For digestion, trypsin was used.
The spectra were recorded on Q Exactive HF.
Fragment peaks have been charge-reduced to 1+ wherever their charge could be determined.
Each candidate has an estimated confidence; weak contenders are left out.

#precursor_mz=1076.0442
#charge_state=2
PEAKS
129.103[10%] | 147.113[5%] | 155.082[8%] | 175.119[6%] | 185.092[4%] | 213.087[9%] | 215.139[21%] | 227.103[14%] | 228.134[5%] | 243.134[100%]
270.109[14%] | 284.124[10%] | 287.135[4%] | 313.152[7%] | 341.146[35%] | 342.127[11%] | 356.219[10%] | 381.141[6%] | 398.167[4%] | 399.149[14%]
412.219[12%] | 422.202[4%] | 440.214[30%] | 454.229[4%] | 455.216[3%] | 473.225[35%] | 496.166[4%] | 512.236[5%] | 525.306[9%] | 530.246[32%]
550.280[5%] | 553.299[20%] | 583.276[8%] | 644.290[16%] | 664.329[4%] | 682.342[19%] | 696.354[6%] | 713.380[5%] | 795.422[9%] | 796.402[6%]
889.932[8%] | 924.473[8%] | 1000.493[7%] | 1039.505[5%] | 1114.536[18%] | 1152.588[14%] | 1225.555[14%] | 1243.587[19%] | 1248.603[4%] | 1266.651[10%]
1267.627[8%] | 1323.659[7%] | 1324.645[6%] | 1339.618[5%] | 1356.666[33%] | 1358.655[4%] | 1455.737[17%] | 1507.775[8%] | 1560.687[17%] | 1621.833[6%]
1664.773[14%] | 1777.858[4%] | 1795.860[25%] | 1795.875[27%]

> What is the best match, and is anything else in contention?
- LEIPDGAVLENKDINGPEDL (confidence 0.99)

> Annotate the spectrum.
473.23 [y4] | 530.25 [y5] | 644.29 [y6] | 1000.49 [y9] | 1114.54 [y10] | 1243.59 [y11] | 1356.67 [y12] | 1455.74 [y13] | 1795.88 [y17] | 243.13 [b2] | 356.22 [b3] | 696.35 [b7] | 795.42 [b8] | 1621.83 [b15] | 455.22 [y4-H2O] | 512.24 [y5-H2O] | 1225.56 [y11-H2O] | 1339.62 [y12-NH3] | 1777.86 [y17-H2O] | 889.93 [y17-NH3^2] | 550.28 [b5-H2O] | 215.14 [a2] | 155.08 [internal GP] | 185.09 [internal PD-CO] | 213.09 [internal PD] | 227.10 [internal PE] | 228.13 [internal IN] | 270.11 [internal PDG] | 284.12 [internal GPE] | 341.15 [internal PDGA] | 342.13 [internal PED] | 398.17 [internal NGPE] | 399.15 [internal GPED] | 440.21 [internal PDGAV] | 553.30 [internal PDGAVL]